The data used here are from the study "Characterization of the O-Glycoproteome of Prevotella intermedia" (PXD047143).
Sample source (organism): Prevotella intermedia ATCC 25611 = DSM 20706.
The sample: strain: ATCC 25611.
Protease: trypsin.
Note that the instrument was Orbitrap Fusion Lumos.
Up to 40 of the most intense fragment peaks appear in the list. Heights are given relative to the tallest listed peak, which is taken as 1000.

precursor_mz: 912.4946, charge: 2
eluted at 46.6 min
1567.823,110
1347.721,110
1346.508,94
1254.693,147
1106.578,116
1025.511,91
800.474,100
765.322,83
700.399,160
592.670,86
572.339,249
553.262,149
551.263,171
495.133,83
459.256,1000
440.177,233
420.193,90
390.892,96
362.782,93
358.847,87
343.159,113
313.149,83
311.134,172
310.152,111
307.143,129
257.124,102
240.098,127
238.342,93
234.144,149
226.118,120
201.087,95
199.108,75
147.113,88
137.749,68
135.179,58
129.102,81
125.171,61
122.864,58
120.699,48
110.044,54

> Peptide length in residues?
Length: 16 residues.

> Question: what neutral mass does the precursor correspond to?
Using (m/z − 1.00728) × 2, the mass is 1822.975 Da.

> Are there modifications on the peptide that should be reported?
Modifications to report: none.

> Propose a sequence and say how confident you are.
QQAEINDLLVQLPQSK (secure)

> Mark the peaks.
y_1-H2O at 129.102 | y_1 at 147.113 | int. AE at 201.087 | int. PQ at 226.118 | y_2 at 234.144 | b_2-NH3 at 240.098 | b_2 at 257.124 | b_3-H2O at 310.152 | b_3-NH3 at 311.134 | int. PQS at 313.149 | int. IND at 343.159 | b_4-NH3 at 440.177 | y_4 at 459.256 | b_5-NH3 at 553.262 | y_5 at 572.339 | y_6 at 700.399 | b_10-H2O at 1106.578 | y_11 at 1254.693 | b_12-H2O at 1347.721

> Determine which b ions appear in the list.
b2.

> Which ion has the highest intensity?
m/z 459.256 is identified as y_4, representing the last 4 residues (PQSK), charge 1+.

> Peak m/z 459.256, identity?
The peak at m/z 459.256 comes from y_4, that is, the last 4 residues (PQSK), charge 1+.

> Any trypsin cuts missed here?
Missed cleavages: none.